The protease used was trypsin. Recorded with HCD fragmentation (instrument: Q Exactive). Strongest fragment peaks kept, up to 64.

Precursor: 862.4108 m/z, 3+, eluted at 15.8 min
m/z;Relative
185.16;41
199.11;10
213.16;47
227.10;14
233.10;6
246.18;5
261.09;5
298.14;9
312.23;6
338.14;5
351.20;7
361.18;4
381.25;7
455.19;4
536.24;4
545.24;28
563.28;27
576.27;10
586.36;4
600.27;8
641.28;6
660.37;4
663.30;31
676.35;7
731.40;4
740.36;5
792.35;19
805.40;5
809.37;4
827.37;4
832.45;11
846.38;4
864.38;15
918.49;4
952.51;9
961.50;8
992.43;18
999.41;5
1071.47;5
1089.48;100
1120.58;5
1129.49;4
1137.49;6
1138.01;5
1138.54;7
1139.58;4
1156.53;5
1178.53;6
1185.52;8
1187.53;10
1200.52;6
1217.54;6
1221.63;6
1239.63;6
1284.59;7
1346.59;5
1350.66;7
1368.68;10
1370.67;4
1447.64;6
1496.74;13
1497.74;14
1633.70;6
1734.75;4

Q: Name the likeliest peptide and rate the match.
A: {"VLVSVSEHTWTEQPEAESSQADR": 0.99}

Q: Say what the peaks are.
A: 1089.48 [y10], 213.16 [b2], 185.16 [a2], 663.30 [y6], 545.24 [y10++], 792.35 [y7], 992.43 [y9], 227.10 [internal PE], 1497.74 [b13 isotope], 1496.74 [b13], 199.11 [internal PE-CO], 1368.68 [b12], 576.27 [y5], 952.51 [b9], 298.14 [internal PEA], 600.27 [y11-H2O++], 1350.66 [b12-H2O], 381.25 [b4-H2O], 1200.52 [y11-NH3], 1217.54 [y11], 1447.64 [y13], 1137.49 [y20++], 1221.63 [b11-H2O], 1178.53 [y21-NH3++], 1633.70 [y14], 1239.63 [b11], 312.23 [b3], 740.36 [b13-NH3++], 1120.58 [b10-H2O], 1346.59 [y12], 1071.47 [y10-H2O], 361.18 [y3], 1734.75 [y15], 536.24 [y10-H2O++], 455.19 [internal SEHT]